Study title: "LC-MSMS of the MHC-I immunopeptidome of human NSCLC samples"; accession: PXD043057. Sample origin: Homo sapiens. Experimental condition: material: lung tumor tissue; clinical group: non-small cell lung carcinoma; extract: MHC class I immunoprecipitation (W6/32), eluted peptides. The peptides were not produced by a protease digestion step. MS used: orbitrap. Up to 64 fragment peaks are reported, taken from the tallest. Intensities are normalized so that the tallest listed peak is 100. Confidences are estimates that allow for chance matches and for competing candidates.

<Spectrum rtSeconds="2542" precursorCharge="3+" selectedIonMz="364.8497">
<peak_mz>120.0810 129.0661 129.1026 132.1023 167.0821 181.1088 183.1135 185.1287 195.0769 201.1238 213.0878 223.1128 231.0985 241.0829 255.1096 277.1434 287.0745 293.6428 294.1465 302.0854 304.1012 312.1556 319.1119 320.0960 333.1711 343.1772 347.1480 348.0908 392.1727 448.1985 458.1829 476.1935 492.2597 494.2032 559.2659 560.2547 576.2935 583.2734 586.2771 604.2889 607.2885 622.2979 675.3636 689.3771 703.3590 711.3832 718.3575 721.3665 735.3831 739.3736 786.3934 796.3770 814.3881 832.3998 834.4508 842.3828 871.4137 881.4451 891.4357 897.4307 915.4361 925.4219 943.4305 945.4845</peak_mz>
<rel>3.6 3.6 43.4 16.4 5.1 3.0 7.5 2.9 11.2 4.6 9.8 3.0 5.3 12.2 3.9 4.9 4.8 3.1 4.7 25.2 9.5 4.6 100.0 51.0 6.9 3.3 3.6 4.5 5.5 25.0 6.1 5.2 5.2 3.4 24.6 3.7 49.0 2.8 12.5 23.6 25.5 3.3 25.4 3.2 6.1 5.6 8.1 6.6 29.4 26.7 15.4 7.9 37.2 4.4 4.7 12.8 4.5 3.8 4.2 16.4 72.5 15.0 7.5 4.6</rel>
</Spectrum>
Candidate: EEVKDRCTL, 99%
PTMs: none
Mass error: -0.8 ppm
Share of listed intensity explained: 18%
Backbone bonds with an ion: 5 of 8
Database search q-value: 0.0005
From protein: Cofilin-1 (CFL1, P23528)
Residues: 141-149
Organism: Homo sapiens
Observed mass: 1091.527 Da
Residues the ladder does not order: R6-T8
Assignments: y6 (735.38), b6-H2O (739.37), y5 (607.29), y1 (132.10), b7-H2O (842.38), b2-H2O (241.08), y6-NH3 (718.36), b8-H2O (943.43), a2 (231.10), y4 (492.26), y7 (834.45), y8-H2O (945.48), b5-H2O (583.27)